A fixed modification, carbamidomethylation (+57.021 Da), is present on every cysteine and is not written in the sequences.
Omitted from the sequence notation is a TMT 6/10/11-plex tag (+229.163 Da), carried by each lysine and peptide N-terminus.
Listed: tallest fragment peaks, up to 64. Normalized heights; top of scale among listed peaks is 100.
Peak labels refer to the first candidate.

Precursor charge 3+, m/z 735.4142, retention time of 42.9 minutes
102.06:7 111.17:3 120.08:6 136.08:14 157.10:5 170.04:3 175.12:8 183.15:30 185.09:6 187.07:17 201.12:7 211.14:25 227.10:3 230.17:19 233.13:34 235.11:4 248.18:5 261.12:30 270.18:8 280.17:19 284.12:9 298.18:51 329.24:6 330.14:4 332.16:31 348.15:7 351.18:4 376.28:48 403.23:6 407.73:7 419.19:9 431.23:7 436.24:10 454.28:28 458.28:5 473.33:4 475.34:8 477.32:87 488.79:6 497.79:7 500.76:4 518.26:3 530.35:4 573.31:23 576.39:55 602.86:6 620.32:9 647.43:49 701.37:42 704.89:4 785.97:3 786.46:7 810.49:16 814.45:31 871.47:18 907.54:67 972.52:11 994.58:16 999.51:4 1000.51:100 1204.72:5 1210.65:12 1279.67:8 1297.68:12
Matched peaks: 102.06 (imm(E)); 136.08 (imm(Y)); 157.10 (SP-CO internal); 183.15 (PL-CO internal); 185.09 (SP internal); 187.07 (GE internal); 201.12 (LS internal); 211.14 (PL internal); 227.10 (EP internal); 230.17 (whole tag); 233.13 (PY-CO internal); 235.11 (YA internal); 261.12 (PY internal); 280.17 (PLS-H2O internal); 284.12 (GEP internal); 298.18 (PLS internal); 329.24 (b1); 330.14 (SPY-H2O internal); 332.16 (PYA internal); 348.15 (SPY internal); 376.28 (y1); 419.19 (SPYA internal); 431.23 (PYAV internal); 454.28 (y6++); 458.28 (b2); 477.32 (y2); 488.79 (y7-H2O++); 497.79 (y7++); 573.31 (b3); 576.39 (y3); 602.86 (y9++); 647.43 (y4); 701.37 (b4); 786.46 (a5); 810.49 (y5); 814.45 (b5); 871.47 (b6); 907.54 (y6); 972.52 (a7); 994.58 (y7); 1000.51 (b7); 1204.72 (y9); 1210.65 (b9); 1279.67 (b10-H2O); 1297.68 (b10)
Possible peptides:
  VEDQIGEPLSPYAVTK (very high, 99%)
Modified residues: only the fixed ones; Chemical formula: C94[13C]8H164N20[15N]2O31; Calculated monoisotopic mass: 2203.2142 Da; Matched intensity: 91%; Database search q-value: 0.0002; Residues the ladder does not order: P8-L9

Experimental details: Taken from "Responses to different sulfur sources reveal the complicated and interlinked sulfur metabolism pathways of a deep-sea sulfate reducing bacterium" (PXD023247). Source organism: Oceanidesulfovibrio marinus. Digestion: trypsin. Spectra were recorded on Q Exactive Plus using HCD fragmentation.